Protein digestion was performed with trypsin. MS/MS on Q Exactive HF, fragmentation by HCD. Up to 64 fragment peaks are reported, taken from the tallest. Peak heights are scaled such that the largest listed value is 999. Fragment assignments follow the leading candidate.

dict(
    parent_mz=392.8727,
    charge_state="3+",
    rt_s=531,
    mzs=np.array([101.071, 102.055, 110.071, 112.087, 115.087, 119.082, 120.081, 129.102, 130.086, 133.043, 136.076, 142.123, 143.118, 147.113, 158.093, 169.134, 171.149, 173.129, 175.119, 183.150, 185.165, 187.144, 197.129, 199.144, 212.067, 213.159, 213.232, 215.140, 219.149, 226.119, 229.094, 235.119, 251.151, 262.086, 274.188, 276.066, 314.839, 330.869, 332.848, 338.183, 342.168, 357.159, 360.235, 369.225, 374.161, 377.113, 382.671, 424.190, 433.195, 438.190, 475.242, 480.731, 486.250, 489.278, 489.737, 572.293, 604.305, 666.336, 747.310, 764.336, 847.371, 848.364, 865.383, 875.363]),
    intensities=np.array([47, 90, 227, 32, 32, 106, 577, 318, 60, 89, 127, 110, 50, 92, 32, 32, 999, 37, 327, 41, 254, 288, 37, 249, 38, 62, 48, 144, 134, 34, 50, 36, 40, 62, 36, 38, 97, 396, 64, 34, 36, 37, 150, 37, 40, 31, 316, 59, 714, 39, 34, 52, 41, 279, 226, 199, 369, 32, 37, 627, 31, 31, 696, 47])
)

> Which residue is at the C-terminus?
R (arginine).

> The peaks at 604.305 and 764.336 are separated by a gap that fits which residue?
gap=160.031; residue=cysteine (C) with carbamidomethylation; residue mass=160.031

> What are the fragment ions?
102.06 immonium E | 112.09 immonium R-NH3 | 133.04 immonium C(cam) | 158.09 y1-NH3 | 171.15 a2 | 175.12 y1 | 185.17 internal VI-CO | 187.14 internal IT-CO | 197.13 internal IT-H2O | 199.14 b2 | 213.16 internal VI | 215.14 internal IT | 262.09 internal TC(cam) | 276.07 internal C(cam)D | 360.24 y3 | 374.16 y6-NH3++ | 377.11 internal TC(cam)D | 382.67 y6++ | 424.19 y7-H2O++ | 433.20 y7++ | 480.73 y8-H2O++ | 489.28 y4 | 489.74 y8++ | 604.31 y5 | 747.31 y6-NH3 | 764.34 y6 | 847.37 y7-H2O | 848.36 y7-NH3 | 865.38 y7

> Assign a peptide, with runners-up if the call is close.
- VVITC(cam)DEGKR: 99%

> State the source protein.
Acetyl-coenzyme A synthetase 2 (ACS2, P52910), residues 197 to 206.

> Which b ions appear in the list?
b2.